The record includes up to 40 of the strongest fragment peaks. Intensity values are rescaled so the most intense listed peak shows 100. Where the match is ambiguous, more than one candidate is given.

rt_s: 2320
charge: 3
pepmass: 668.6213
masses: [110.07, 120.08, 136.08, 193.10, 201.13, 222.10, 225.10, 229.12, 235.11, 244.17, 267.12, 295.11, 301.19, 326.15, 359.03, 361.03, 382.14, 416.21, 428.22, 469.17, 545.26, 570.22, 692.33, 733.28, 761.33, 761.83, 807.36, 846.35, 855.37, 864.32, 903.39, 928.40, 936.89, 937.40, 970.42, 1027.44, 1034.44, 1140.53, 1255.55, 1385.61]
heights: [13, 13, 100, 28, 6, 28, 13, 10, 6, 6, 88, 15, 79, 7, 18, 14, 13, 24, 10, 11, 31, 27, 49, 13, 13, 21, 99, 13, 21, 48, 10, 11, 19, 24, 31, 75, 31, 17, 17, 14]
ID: MYTSHEDIGYDFEDGPK 0.99
Modifications: none
Chemical formula: C88H122N20O32S
Monoisotopic mass: 2002.8255 Da
Precursor mass error: +8.3 ppm
Share of listed intensity explained: 78%
Protein: Monocarboxylate transporter 14 (SLC16A14, Q7RTX9)
Residues: 1-17
Observed mass: 2002.842 Da
Residues the ladder does not order: M1-Y2, T3-S4, H5-E6, P16-K17
Fragment matches: immonium H 110.07, immonium F 120.08, immonium Y 136.08, internal-DI-CO 201.13, internal-SH 225.10, internal-DI 229.12, y_2 244.17, a_2 267.12, b_2 295.11, y_3 301.19, internal-TSH 326.15, internal-HED 382.14, y_4 416.21, internal-SHED 469.17, y_5 545.26, y_6 692.33, y_13++ 761.33, y_13++ isotope 761.83, y_7 807.36, y_15++ 855.37, b_7 864.32, y_8 970.42, y_9 1027.44, b_9 1034.44, y_10 1140.53, y_11 1255.55

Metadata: Source species: Homo sapiens. The peptides come from proteins digested with trypsin. Ion dissociation was performed by HCD.